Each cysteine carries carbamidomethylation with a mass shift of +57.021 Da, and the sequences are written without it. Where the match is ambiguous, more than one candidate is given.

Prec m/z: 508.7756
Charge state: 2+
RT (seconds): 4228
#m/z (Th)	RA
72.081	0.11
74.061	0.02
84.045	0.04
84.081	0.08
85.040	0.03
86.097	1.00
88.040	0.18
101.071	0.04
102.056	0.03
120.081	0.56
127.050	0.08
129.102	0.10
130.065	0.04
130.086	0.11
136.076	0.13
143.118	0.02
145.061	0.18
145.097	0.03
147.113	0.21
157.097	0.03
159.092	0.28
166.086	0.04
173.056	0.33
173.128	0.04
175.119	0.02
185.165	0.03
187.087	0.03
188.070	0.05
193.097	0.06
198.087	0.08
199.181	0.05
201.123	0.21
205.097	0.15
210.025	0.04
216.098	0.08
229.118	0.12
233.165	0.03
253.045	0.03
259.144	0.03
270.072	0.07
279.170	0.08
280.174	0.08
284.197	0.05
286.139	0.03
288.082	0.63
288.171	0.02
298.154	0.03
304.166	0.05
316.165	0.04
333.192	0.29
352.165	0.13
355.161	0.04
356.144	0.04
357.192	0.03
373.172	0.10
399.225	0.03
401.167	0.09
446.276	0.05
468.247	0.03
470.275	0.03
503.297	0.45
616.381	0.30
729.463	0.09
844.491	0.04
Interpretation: DGDLIGLWK
Assignment confidence: 99%
Competing matches: none found
Calculated monoisotopic mass: 1015.5338 Da | Explained intensity: 68% | Bond coverage: 7 of 8 | Precursor neutral mass: 1015.537 Da
Peaks accounted for: 86.097 [immonium L/I], 288.082 [b3], 503.297 [y4], 173.056 [b2], 616.381 [y5], 333.192 [y2], 159.092 [immonium W], 201.123 [int. DL-CO], 147.113 [y1], 88.040 [a1], 145.061 [a2], 229.118 [int. DL], 130.086 [y1-NH3], 129.102 [y1-H2O], 373.172 [a4], 729.463 [y6], 401.167 [b4], 84.081 [immonium K-NH3], 270.072 [b3-H2O], 284.197 [int. LIG], 446.276 [y3], 844.491 [y7], 316.165 [y2-NH3], 399.225 [int. GDLI], 286.139 [int. GDL], 470.275 [int. IGLW], 357.192 [int. GLW]

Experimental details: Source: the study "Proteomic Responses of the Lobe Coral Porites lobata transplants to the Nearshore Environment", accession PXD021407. Sample source (organism): Porites lobata. Proteolysis was carried out with trypsin. The peptide ions were fragmented by HCD; the mass spectrometer was Q Exactive.